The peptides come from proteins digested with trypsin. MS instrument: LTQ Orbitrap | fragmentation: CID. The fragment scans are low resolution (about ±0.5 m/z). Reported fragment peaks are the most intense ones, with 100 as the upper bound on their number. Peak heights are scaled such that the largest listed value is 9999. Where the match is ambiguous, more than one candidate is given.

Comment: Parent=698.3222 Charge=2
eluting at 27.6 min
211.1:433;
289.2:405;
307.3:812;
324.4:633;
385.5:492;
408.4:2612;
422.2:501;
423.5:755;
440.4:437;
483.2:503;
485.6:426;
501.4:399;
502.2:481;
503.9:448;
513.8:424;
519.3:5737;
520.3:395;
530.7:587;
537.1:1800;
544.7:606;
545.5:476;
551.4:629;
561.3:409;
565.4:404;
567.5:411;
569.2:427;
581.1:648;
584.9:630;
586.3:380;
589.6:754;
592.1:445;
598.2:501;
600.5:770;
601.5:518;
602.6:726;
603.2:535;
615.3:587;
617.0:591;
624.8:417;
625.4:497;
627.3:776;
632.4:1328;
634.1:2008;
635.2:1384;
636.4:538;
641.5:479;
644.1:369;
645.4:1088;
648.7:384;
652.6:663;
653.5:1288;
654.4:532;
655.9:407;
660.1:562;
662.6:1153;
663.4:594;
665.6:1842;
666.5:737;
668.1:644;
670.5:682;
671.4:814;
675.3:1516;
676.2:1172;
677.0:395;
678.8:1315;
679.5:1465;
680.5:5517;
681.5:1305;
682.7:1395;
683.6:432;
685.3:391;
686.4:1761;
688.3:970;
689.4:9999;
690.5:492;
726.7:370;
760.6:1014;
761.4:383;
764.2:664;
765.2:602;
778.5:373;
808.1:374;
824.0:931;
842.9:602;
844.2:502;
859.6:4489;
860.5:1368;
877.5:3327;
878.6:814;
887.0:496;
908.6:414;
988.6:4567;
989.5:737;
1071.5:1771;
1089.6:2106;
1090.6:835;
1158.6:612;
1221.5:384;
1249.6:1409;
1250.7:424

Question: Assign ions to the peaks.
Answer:
* 307.3 = y2 +C(cam)K
* 408.4 = y3 +T
* 636.4 = y5 +VE
* 877.5 = y8 +LAG
* 519.3 = b4
* 632.4 = b5 +L
* 760.6 = b7 +AG
* 859.6 = b8 +V
* 988.6 = b9 +E
* 1089.6 = b10 +T
* 1249.6 = b11 +C(cam)
* 501.4 = b4-H2O
* 502.2 = b4-NH3
* 615.3 = b5-NH3
* 686.4 = b6-NH3
* 1071.5 = b10-H2O
* 675.3 = y6-H2O or a6
* 689.4 = precursor-H2O(2+)
* 761.4 = b7+i
* 860.5 = b8+i
* 878.6 = y8+i
* 989.5 = b9+i
* 1090.6 = b10+i
* 1250.7 = b11+i

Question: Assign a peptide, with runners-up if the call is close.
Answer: RSC(cam)DLAGVETC(cam)K (0.99)